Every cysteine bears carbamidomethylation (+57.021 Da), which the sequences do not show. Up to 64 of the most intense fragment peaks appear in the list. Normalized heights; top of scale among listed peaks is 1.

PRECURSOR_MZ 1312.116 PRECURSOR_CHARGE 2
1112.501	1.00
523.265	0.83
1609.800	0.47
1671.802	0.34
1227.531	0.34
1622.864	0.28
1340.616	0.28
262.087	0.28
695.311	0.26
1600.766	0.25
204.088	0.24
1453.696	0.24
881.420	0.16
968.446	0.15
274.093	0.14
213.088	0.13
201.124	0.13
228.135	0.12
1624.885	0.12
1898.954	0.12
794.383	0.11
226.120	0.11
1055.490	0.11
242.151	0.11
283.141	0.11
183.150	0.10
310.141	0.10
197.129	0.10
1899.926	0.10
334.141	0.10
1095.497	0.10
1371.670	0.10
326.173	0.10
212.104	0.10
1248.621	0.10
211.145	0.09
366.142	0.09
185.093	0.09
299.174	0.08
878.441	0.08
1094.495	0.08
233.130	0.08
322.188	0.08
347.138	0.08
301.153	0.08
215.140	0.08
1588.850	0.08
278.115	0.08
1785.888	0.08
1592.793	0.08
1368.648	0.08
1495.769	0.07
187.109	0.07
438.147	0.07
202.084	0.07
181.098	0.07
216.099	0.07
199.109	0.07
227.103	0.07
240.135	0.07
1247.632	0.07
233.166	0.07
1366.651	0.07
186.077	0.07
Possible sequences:
- TCYNSVNIAFLIDGSSSVGDSNFR, very high
Formula: C112H171N31O40S
Monoisotopic mass: 2622.2020 Da
Bond coverage: 14 of 23
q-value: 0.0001
Precursor neutral mass: 2622.217 Da
Peak annotations:
322.188,y2
523.265,y4
695.311,y6
794.383,y7
881.420,y8
968.446,y9
1055.490,y10
1112.501,y11
1227.531,y12
1340.616,y13
1453.696,y14
1600.766,y15
1671.802,y16
262.087,b2
1094.495,y11-H2O
187.109,int. SV
202.084,int. NS
228.135,int. NI
278.115,int. YN
283.141,int. NSV-H2O
299.174,int. NIA
301.153,int. NSV
438.147,int. CYN
1095.497,y11-H2O isotope

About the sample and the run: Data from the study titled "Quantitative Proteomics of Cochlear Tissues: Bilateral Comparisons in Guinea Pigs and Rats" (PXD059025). The study's record names Rattus norvegicus and Cavia porcellus. Sample conditions: run type: fraction series; material: cochlea (whole tissue); health: healthy; extract: SDS-PAGE in-gel trypsin digest; fraction: gel slice 4. The proteins had been digested by trypsin. Spectra from Q Exactive, fragmentation method HCD.